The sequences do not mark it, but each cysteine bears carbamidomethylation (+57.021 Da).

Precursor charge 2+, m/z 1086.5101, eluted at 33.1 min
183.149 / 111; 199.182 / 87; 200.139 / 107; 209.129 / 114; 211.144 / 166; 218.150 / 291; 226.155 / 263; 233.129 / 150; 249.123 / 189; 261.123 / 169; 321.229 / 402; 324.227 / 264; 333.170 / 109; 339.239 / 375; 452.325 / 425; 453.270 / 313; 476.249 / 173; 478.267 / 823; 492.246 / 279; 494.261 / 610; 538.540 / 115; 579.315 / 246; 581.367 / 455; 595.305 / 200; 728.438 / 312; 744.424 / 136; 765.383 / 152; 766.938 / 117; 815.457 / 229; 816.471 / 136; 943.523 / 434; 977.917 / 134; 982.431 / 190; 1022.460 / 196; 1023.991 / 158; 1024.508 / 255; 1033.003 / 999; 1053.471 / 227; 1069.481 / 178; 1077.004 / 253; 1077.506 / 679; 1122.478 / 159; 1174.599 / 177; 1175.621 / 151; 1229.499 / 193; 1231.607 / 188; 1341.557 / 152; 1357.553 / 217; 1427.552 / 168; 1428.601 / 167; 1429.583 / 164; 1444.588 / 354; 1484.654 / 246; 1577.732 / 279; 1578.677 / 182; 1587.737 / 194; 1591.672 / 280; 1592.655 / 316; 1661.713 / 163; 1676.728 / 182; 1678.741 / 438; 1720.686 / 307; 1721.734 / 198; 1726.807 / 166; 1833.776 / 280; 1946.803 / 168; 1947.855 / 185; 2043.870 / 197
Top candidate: KPLLEFSGACAGCGETP(+15.99)YAK, probability 0.70 / another sequence or form, probability 0.30
Observed mass: 2171.006 Da
Peaks accounted for:
int PL-CO	183.149
y2-H2O	200.139
b2-NH3	209.129
int PL	211.144
y2	218.150
b2	226.155
b3-H2O	321.229
int PLL	324.227
b3	339.239
b4	452.325
int PLLE	453.270
y4-H2O	476.249
y4	494.261
b5	581.367
y5	595.305
b6	728.438
b7	815.457
b9	943.523
y19^2+	1022.460
y10	1069.481
p-H2O^2+	1077.506
b11	1174.599
y11	1229.499
b12	1231.607
y13	1357.553
y14-NH3	1427.552
y14	1444.588
b15	1577.732
y15	1591.672
b16-NH3	1661.713
b16	1678.741
y16	1720.686
y17	1833.776

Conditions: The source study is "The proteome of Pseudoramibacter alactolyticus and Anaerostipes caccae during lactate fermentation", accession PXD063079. Species in the dataset: Anaerostipes caccae and Pseudoramibacter alactolyticus. The sample: material: cells; time: mid-exponential phase. Protease: trypsin. Instrument and fragmentation method: Q Exactive, HCD.